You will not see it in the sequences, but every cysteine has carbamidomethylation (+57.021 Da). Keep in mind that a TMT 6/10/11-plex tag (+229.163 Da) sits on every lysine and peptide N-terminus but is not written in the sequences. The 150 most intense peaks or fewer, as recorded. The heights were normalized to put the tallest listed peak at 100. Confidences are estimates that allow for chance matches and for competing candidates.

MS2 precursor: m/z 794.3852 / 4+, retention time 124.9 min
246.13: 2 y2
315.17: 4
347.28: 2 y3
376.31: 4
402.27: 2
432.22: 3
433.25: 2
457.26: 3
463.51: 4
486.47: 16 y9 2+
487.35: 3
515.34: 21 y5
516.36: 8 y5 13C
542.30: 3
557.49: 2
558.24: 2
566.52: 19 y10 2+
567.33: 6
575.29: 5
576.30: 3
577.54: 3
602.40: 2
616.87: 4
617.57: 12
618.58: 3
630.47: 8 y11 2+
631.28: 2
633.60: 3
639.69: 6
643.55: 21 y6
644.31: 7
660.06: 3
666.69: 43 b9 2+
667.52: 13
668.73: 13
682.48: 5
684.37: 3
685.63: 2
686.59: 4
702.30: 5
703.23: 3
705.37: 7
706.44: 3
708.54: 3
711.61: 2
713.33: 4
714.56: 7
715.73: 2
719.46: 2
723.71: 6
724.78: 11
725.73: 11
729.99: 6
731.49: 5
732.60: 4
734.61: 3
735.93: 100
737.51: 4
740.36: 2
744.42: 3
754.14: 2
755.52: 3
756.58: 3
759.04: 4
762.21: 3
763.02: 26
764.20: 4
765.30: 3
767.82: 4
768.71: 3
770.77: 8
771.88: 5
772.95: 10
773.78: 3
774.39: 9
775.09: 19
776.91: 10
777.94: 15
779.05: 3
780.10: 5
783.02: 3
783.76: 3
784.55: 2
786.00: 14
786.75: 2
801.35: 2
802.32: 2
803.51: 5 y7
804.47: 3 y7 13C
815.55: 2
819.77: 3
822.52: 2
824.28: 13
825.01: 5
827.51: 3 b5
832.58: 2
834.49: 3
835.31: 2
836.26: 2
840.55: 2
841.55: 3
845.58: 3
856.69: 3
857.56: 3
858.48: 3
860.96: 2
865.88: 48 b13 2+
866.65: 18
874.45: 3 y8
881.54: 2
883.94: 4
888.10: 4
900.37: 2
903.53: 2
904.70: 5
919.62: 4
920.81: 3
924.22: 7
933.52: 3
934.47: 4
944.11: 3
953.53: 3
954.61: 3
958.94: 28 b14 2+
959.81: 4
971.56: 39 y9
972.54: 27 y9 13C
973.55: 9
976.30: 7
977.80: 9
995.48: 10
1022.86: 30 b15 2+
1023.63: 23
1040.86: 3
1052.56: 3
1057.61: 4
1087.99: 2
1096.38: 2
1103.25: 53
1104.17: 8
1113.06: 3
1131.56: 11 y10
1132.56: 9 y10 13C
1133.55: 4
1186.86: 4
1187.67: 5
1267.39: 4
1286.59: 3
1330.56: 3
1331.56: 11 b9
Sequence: CLRPALYEVPDGEWQCPACQPATAR
Assignment confidence: 99%
Mass error: +2.2 ppm
Explained intensity: 31%
Bond coverage: 12 of 24
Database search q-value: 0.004
Organism: Homo sapiens

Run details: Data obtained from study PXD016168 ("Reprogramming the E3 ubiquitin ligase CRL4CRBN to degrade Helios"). In terms of species, the sample is from Homo sapiens. Experimental condition: run type: fraction series; strain: Jurkat; material: cells; health: T-cell acute lymphoblastic leukemia cell line; time: 4 hours; tmt channels: vehicle (DMSO) x3, ALV1 1 µM, ALV2 1 µM; fraction: 22. The peptides result from digestion with trypsin. Fragment spectra were generated by CID and measured on Orbitrap Fusion Lumos. MS2 resolution: low (0.5 m/z tolerance).